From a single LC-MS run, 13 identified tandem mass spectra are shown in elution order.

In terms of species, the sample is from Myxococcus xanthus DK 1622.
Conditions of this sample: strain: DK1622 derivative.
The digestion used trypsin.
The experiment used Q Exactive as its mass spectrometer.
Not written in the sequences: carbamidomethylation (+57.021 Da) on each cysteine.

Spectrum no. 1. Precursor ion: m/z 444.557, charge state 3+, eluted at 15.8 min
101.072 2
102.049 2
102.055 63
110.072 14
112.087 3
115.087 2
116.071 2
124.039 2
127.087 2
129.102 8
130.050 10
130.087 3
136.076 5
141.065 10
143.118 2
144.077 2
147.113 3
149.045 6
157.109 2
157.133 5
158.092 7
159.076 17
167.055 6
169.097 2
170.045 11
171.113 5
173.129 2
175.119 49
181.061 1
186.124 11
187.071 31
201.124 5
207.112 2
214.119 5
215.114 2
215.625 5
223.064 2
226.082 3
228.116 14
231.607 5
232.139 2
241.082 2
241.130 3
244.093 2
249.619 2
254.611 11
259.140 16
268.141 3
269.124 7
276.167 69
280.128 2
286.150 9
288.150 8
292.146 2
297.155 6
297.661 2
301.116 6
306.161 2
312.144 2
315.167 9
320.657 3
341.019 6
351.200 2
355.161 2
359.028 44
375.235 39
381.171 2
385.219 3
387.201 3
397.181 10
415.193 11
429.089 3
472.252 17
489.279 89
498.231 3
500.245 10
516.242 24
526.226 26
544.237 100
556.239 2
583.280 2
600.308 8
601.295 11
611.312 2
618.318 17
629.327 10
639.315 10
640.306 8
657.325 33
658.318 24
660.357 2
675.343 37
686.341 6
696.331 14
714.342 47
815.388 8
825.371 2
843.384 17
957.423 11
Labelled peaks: y1 at 175.119, y2 at 276.167, y3 at 375.235, y4 at 489.279, y5 at 618.318, y6 at 675.343, b2 at 286.150, b3 at 415.193, b4 at 544.237, b5 at 657.325, b6 at 714.342, b7 at 843.384, b8 at 957.423, y1-H2O at 157.109, y1-NH3 at 158.092, y2-NH3 at 259.140, y4-NH3 at 472.252, y5-H2O at 600.308, y5-NH3 at 601.295, y6-NH3 at 658.318, b2-H2O at 268.141, b2-NH3 at 269.124, b3-H2O at 397.181, b4-H2O at 526.226, b5-H2O at 639.315, b6-H2O at 696.331, b7-H2O at 825.371, a1 at 102.055, a3 at 387.201, a4 at 516.242, a5 at 629.327, a7 at 815.388, int. LG-CO at 143.118, int. GE-CO at 159.076, int. LG at 171.113, int. VT-CO at 173.129, int. NV-CO at 186.124, int. GE at 187.071, int. VT at 201.124, int. NV at 214.119, int. EN-H2O at 226.082, int. EN at 244.093, int. NVT-H2O at 297.155, int. GEN at 301.116, int. NVT at 315.167, Imm-R-NH3 at 112.087
First choice: EREELGENVTR (confident)

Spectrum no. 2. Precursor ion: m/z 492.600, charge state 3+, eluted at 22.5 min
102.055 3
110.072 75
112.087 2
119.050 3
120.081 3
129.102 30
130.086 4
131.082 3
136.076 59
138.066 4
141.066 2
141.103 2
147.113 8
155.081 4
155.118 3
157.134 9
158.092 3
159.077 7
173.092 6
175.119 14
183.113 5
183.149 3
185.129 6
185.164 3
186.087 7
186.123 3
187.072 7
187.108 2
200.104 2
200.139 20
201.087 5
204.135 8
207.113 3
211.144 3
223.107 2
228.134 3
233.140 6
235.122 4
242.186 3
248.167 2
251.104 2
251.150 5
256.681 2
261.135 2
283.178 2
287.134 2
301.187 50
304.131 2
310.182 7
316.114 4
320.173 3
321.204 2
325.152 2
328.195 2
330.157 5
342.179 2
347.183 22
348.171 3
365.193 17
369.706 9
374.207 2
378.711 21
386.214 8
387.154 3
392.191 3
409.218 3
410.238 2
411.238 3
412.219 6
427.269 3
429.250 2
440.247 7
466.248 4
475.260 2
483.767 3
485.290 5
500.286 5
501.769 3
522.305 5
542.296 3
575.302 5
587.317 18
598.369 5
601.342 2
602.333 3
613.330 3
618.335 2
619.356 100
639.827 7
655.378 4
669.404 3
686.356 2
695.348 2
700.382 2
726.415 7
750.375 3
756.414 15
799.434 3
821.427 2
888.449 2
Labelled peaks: y1 at 147.113, y2 at 204.135, y3 at 301.187, y4 at 429.250, y5 at 500.286, y6 at 587.317, y7 at 750.375, y8 at 821.427, b2 at 242.186, b4 at 427.269, b6 at 655.378, b6^2 at 328.195, b7 at 726.415, y1-H2O at 129.102, y1-NH3 at 130.086, y2-H2O at 186.123, y2-NH3 at 187.108, y3-H2O at 283.178, y4-H2O at 411.238, y4-NH3 at 412.219, b3-H2O^2 at 141.103, b4-NH3 at 410.238, int. SAQ at 287.134, Imm-Y at 136.076
First choice: LKGQIDAYSAQPGK (confident)

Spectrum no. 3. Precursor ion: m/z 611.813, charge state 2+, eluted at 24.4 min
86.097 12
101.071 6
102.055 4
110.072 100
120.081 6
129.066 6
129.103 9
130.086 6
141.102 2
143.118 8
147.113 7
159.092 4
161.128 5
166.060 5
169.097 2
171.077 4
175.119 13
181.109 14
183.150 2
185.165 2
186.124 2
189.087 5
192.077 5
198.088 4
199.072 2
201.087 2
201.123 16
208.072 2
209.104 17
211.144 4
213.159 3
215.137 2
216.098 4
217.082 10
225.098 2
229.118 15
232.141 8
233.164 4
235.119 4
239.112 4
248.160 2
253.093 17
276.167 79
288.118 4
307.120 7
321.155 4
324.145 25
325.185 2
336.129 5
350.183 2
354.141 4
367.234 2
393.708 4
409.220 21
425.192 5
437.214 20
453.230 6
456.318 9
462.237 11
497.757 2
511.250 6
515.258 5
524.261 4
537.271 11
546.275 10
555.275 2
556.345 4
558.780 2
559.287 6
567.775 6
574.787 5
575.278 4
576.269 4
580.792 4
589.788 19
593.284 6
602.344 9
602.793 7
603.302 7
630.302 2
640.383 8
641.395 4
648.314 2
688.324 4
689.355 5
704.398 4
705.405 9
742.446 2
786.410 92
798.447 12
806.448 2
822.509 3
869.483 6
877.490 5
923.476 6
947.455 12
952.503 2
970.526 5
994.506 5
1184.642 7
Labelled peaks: y1 at 175.119, y2 at 276.167, y5 at 576.269, y6 at 689.355, y7 at 786.410, y7^2 at 393.708, y8 at 923.476, y9 at 994.506, y9^2 at 497.757, b2 at 229.118, b4 at 437.214, b9 at 947.455, y8-H2O^2 at 453.230, a2 at 201.123, a4 at 409.220, p-NH3^2 at 603.302, int. AH-CO at 181.109, int. PL-CO at 183.150, int. DT-CO at 189.087, int. DT-H2O at 199.072, int. AH at 209.104, int. PL at 211.144, int. DT at 217.082, int. HP at 235.119, int. ADT at 288.118, int. PLN at 325.185, int. PLNAD at 511.250, Imm-L/I at 86.097, Imm-H at 110.072
First choice: DIAHPLNADTR (confident)

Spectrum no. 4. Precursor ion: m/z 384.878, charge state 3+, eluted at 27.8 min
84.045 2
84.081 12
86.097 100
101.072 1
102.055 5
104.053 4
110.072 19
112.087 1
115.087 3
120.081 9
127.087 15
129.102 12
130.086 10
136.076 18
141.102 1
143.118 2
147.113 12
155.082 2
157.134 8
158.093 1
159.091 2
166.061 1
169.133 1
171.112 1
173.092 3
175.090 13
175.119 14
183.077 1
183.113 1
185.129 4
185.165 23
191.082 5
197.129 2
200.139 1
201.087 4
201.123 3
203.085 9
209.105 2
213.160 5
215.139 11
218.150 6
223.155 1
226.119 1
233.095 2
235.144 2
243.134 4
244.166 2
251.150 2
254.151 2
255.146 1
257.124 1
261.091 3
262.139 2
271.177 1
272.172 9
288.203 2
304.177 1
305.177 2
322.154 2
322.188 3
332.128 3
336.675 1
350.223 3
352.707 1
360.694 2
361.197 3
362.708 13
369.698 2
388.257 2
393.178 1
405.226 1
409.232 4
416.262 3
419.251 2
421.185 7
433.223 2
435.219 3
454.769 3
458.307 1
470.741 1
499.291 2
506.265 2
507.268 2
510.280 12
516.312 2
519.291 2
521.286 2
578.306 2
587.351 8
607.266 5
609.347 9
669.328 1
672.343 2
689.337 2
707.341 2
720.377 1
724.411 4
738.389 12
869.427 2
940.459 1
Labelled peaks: y1 at 175.119, y2 at 272.172, y3 at 409.232, y4 at 510.280, y5 at 609.347, y5^2 at 305.177, y6 at 738.389, y6^2 at 369.698, y7 at 869.427, y7^2 at 435.219, y8 at 940.459, y8^2 at 470.741, b2 at 213.160, y1-NH3 at 158.093, y2-NH3 at 255.146, y6-H2O at 720.377, y6-H2O^2 at 360.694, a2 at 185.165, int. IA-CO at 157.134, int. AM-CO at 175.090, int. VT-H2O at 183.113, int. IA at 185.129, int. VT at 201.123, int. AM at 203.085, int. ME-CO at 233.095, int. ME at 261.091, int. AME at 332.128, Imm-E-H2O at 84.045, Imm-L/I at 86.097, Imm-E at 102.055, Imm-M at 104.053, Imm-H at 110.072, Imm-R-NH3 at 112.087
First choice: VIAMEVTHPR (confident)

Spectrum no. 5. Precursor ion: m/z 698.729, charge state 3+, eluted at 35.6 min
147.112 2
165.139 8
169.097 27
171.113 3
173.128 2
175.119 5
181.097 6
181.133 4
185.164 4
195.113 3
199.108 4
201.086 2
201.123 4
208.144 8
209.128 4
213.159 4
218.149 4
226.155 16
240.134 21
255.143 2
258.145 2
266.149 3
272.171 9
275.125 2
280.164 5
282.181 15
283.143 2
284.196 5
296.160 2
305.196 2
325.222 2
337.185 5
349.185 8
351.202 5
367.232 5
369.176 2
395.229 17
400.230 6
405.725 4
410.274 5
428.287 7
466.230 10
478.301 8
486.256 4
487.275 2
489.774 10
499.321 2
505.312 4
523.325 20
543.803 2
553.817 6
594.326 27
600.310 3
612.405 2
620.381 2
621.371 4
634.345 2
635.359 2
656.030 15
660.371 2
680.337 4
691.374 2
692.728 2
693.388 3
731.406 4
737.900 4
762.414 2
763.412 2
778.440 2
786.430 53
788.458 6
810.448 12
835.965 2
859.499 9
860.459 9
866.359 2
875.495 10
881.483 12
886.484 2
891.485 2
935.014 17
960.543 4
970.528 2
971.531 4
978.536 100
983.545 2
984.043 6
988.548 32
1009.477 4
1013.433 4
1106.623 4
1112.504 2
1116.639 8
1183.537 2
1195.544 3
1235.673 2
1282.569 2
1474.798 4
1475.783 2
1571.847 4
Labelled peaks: y1 at 175.119, y2 at 272.171, y3 at 400.230, y5 at 600.310, y6^2 at 349.185, y7 at 810.448, y7^2 at 405.725, y8 at 881.483, y9 at 978.536, y9^2 at 489.774, y10 at 1106.623, y10^2 at 553.817, y11 at 1235.673, y14 at 1474.798, y14^2 at 737.900, y15 at 1571.847, y15^2 at 786.430, y16^2 at 835.965, y17^2 at 886.484, y18^2 at 935.014, y19^2 at 983.545, y19^3 at 656.030, b2 at 226.155, b5 at 523.325, b6 at 620.381, b8 at 788.458, b9 at 859.499, b10 at 988.548, b11 at 1116.639, b19^2 at 960.543, y2-NH3 at 255.143, y6-NH3 at 680.337, b2-H2O at 208.144, b2-NH3 at 209.128, b3-H2O at 305.196, b5-H2O at 505.312, b10-H2O at 970.528, b10-NH3 at 971.531, b10-NH3^2 at 486.256, p-H2O^3 at 692.728, int. PA at 169.097, int. PT-CO at 171.113, int. TV-CO at 173.128, int. PT-H2O at 181.097, int. PP at 195.113, int. PT at 199.108, int. AE at 201.086, int. TV at 201.123, int. PAA at 240.134, int. EK at 258.145, int. PPA at 266.149, int. PAL at 282.181, int. PPT at 296.160, int. PPAA at 337.185, int. PAAE at 369.176, int. PPTV at 395.229, int. KPAL at 410.274, int. PPAAE at 466.230, int. PPAAEK at 594.326
First choice: KPPTVPPAAEKPALPAEQPR (confident)

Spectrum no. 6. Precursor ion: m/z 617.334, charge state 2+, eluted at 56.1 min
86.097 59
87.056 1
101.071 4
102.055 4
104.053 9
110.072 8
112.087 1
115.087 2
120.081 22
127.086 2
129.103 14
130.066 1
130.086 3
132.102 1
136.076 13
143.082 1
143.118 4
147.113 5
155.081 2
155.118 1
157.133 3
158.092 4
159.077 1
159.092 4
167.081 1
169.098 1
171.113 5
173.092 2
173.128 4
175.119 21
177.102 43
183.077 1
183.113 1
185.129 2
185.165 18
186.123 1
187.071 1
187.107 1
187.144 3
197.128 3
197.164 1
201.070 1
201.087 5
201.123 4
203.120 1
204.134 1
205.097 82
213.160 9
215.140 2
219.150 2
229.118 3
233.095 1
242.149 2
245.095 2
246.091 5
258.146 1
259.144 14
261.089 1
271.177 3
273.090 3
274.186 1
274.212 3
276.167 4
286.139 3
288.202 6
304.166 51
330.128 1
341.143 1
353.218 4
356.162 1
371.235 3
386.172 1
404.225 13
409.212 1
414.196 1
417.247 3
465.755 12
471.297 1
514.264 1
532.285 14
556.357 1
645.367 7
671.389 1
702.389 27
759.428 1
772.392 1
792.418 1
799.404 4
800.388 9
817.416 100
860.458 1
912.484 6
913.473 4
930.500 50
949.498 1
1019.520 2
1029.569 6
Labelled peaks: y1 at 175.119, y2 at 276.167, y4 at 404.225, y6 at 645.367, y8 at 817.416, y8^2 at 409.212, y9 at 930.500, y9^2 at 465.755, y10 at 1029.569, b2 at 205.097, b3 at 304.166, b4 at 417.247, b7 at 702.389, y1-NH3 at 158.092, y8-H2O at 799.404, y8-NH3 at 800.388, y9-H2O at 912.484, y9-NH3 at 913.473, b5-H2O at 514.264, a2 at 177.102, int. GL-CO at 143.118, int. AT-H2O at 155.081, int. GL at 171.113, int. AT at 173.092, int. VL-CO at 185.165, int. LD-CO at 201.123, int. VL at 213.160, int. LD at 229.118, int. LQ at 242.149, int. LDG at 286.139, int. DGLQ at 414.196, Imm-L/I at 86.097, Imm-Q at 101.071, Imm-R-NH3 at 112.087, Imm-F at 120.081
First choice: GFVLDGLQGATR (confident)

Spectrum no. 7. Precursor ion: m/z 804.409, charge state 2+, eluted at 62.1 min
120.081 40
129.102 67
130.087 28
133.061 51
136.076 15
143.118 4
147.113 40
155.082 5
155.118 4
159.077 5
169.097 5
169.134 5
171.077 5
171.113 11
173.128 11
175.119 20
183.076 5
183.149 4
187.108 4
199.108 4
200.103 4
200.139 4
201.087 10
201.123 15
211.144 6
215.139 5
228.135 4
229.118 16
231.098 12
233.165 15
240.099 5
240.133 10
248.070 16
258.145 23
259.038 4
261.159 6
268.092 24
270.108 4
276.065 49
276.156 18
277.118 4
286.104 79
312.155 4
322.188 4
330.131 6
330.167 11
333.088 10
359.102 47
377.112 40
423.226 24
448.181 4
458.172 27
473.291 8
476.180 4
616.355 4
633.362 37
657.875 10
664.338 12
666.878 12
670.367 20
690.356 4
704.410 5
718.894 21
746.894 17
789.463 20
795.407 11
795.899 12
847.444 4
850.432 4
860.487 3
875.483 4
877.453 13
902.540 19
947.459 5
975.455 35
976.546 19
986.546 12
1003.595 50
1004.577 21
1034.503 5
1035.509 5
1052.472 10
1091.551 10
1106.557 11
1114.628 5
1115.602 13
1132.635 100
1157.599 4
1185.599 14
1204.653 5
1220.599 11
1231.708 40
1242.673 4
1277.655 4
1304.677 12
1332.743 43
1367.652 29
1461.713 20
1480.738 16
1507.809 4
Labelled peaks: y1 at 147.113, y2 at 276.156, y3 at 423.226, y5 at 633.362, y6 at 789.463, y7 at 902.540, y8 at 1003.595, y9 at 1132.635, y10 at 1231.708, y10^2 at 616.355, y11 at 1332.743, y11^2 at 666.878, y12^2 at 746.894, b2 at 276.065, b3 at 377.112, b4 at 476.180, b8 at 975.455, b10 at 1185.599, b12 at 1461.713, y1-H2O at 129.102, y1-NH3 at 130.087, y2-H2O at 258.145, y9-H2O at 1114.628, y9-NH3 at 1115.602, y11-H2O^2 at 657.875, b3-H2O at 359.102, b4-H2O at 458.172, a2 at 248.070, a8 at 947.459, a10 at 1157.599, p-H2O^2 at 795.407, p-NH3^2 at 795.899, int. TV-CO at 173.128, int. PL-CO at 183.149, int. TV at 201.123, int. PL at 211.144, int. TL at 215.139, int. VE at 229.118, int. ET at 231.098, int. LF-CO at 233.165, int. LF at 261.159, int. FE at 277.118, int. TVE-H2O at 312.155, int. TVE at 330.167, Imm-F at 120.081
First choice: DCTVETLRPLFEK (confident)
Probably mixed in: KLFEDVNVTFSPGR (2+, m/z 804.92): y1 at 175.119, y6 at 664.338, y8 at 877.453, y10 at 1091.551, y12 at 1367.652, y13 at 1480.738

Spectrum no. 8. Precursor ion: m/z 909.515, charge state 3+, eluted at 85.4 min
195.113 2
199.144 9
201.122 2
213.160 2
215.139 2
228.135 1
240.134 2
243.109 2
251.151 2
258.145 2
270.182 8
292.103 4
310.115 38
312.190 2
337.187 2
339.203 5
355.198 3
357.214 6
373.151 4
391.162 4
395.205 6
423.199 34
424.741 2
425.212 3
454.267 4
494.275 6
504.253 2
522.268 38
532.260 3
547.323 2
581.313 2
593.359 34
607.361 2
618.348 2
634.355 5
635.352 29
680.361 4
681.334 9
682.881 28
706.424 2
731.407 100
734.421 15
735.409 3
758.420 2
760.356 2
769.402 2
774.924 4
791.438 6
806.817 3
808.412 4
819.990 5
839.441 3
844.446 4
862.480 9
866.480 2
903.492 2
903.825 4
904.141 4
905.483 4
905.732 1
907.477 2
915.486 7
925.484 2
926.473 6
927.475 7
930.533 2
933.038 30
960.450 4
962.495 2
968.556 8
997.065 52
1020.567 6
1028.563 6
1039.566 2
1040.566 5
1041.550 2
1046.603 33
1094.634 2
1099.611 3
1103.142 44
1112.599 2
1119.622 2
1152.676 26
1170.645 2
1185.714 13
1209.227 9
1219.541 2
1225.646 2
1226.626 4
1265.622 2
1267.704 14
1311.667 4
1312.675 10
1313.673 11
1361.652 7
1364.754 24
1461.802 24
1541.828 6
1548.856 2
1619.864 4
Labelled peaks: y10 at 1185.714, y10^2 at 593.359, y14^2 at 819.990, y16^2 at 933.038, y17^2 at 968.556, y18^2 at 997.065, y19^2 at 1046.603, y20^2 at 1103.142, y21^2 at 1152.676, y22^2 at 1209.227, b3 at 310.115, b4 at 423.199, b5 at 522.268, b6 at 635.352, b7 at 734.421, b8 at 791.438, b9 at 862.480, b15 at 1541.828, y20-NH3^2 at 1094.634, b3-H2O at 292.103, b5-H2O at 504.253, b24-H2O^2 at 1267.704, a4 at 395.205, a5 at 494.275, a6 at 607.361, a7 at 706.424, int. SL at 201.122, int. LV at 213.160, int. VGA at 228.135, int. EK-H2O at 240.134, int. HL at 251.151, int. EK at 258.145, int. LVG at 270.182, int. IPT at 312.190, int. PEK-H2O at 337.187, int. PEK at 355.198, int. KPLD at 454.267, int. PEKPLD at 680.361
First choice: DGHLVLVGAPEKPLDVRPFSLIPTR (probable)

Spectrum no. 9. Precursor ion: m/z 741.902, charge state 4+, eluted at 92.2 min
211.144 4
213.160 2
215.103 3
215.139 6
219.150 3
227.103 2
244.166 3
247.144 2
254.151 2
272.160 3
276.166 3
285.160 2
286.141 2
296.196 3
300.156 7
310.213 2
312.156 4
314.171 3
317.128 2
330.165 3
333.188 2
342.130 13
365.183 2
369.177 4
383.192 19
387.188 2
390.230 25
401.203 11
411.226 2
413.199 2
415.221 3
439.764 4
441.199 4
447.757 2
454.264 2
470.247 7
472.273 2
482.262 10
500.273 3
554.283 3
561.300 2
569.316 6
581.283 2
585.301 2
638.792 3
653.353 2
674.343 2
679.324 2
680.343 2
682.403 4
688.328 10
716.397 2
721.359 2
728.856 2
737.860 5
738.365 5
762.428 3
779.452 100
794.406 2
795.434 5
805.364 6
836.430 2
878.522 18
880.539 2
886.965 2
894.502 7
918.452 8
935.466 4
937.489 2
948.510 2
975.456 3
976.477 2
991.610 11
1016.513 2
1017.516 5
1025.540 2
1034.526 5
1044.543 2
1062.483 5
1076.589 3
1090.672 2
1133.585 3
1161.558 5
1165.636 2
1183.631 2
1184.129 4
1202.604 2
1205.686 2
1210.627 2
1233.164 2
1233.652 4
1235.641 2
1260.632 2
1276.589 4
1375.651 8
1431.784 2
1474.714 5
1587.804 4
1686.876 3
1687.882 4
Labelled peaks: y3 at 333.188, y4 at 470.247, y5 at 569.316, y5^2 at 285.160, y6 at 682.403, y7 at 779.452, y7^2 at 390.230, y8 at 878.522, y8^2 at 439.764, y9 at 991.610, y10 at 1090.672, y11 at 1205.686, y13 at 1431.784, y13^2 at 716.397, y21^2 at 1076.589, y23^2 at 1183.631, y24^2 at 1233.164, b3 at 300.156, b4 at 401.203, b5 at 500.273, y7-NH3 at 762.428, b4-H2O at 383.192, b5-H2O at 482.262, b8-H2O at 795.434, a3 at 272.160, int. PL at 211.144, int. VL at 213.160, int. VD at 215.103, int. IT at 215.139, int. PE at 227.103, int. LVP at 310.213, int. DIT-H2O at 312.156, int. VVD at 314.171, int. DIT at 330.165, int. PED at 342.130, int. TVVD at 415.221, int. PEDV at 441.199, int. PEDVL at 554.283, int. PEDVLV at 653.353, y23^2 iso1 at 1184.129
First choice: ADITVVDVSGLHAGPTPEDVLVPLVHSAR (confident)

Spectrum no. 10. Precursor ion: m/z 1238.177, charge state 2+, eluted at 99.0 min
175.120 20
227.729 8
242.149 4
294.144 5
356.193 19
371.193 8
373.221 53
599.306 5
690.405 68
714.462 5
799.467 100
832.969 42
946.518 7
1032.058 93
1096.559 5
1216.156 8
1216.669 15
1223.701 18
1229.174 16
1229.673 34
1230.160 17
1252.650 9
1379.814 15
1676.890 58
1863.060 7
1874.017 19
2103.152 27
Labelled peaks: y1 at 175.120, y3 at 373.221, y7 at 799.467, y11 at 1223.701, y12 at 1379.814, y12^2 at 690.405, y15^2 at 832.969, y19^2 at 1032.058, b11 at 1096.559, b12 at 1252.650, b16 at 1676.890, b20 at 2103.152, y3-NH3 at 356.193, y17-NH3 at 1874.017, p-H2O^2 at 1229.174, p-NH3^2 at 1229.673, int. ALDA at 371.193
First choice: LALDATPEGLDRPLVDALLEPTR (probable)

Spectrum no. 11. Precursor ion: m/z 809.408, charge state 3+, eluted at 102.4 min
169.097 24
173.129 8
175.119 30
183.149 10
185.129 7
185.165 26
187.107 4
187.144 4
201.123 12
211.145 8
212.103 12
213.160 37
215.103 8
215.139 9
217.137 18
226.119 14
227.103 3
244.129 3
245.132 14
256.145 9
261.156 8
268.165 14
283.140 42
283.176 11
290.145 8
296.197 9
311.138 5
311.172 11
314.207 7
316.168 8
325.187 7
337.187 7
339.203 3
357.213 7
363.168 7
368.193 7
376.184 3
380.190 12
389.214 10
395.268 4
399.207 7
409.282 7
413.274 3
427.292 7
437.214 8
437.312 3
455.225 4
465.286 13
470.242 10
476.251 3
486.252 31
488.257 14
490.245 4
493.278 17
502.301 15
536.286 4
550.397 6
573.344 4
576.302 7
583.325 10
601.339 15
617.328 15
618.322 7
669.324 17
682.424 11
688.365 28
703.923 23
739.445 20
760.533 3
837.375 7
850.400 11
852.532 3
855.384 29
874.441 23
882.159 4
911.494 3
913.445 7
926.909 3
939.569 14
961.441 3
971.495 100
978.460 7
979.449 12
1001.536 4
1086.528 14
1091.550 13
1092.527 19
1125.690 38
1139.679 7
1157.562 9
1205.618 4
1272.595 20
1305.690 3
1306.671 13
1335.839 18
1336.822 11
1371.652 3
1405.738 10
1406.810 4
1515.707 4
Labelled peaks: y1 at 175.119, y2 at 290.145, y3 at 389.214, y4 at 502.301, y5 at 617.328, y6 at 688.365, y7 at 874.441, y8 at 971.495, y8^2 at 486.252, y9 at 1086.528, y10 at 1157.562, y11 at 1272.595, y12 at 1371.652, y14 at 1515.707, y18^2 at 913.445, y22^2 at 1091.550, b2 at 245.132, b3 at 316.168, b5 at 488.257, b6 at 601.339, b10 at 911.494, b4-H2O at 399.207, b5-H2O at 470.242, b6-H2O at 583.325, a2 at 217.137, a6 at 573.344, int. PGG at 212.103, int. ATA-H2O at 226.119, int. ATA at 244.129, int. LPG at 268.165, int. PGGV at 311.172, int. LPGG at 325.187, int. ALPG at 339.203, int. LATA at 357.213, int. PGGVG at 368.193, int. PGGVGS at 455.225
First choice: MLATALPGGVGSVDADPWADLVDR (confident)

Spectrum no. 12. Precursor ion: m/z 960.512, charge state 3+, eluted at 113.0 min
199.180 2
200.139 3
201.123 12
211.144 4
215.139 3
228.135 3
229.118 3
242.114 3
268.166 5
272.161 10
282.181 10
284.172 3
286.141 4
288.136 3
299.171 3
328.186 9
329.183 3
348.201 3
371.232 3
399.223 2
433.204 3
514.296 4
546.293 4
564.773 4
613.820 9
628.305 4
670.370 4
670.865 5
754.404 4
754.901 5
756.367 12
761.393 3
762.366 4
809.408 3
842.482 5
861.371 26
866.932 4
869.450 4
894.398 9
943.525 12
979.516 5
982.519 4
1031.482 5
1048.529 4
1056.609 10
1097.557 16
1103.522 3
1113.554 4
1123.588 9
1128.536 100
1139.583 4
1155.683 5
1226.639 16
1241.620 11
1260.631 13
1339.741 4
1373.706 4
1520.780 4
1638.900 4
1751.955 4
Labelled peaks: y7 at 861.371, y9 at 1031.482, y10 at 1128.536, y10^2 at 564.773, y11 at 1241.620, b2 at 201.123, b3 at 272.161, b11 at 1113.554, b12 at 1226.639, b12^2 at 613.820, b13 at 1339.741, b13^2 at 670.370, b16 at 1638.900, b15-H2O^2 at 754.404, b15-NH3^2 at 754.901, int. LP at 211.144, int. LPG at 268.166, int. LPA at 282.181
First choice: SLALGADDDRVILVSLLPGLPAEEMER (probable)

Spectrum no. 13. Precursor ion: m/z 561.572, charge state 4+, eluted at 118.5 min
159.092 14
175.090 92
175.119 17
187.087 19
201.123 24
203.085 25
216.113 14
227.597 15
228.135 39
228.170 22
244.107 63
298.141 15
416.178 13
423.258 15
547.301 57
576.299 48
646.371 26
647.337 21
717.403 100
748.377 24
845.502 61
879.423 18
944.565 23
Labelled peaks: y1 at 175.119, y5 at 547.301, y6 at 646.371, y7 at 717.403, y8 at 845.502, y8^2 at 423.258, y9 at 944.565, b2 at 203.085, a2 at 175.090, int. KV at 228.170, int. SVND at 416.178
First choice: AMDLKVSVNDLIVKAVAMAVR (probable)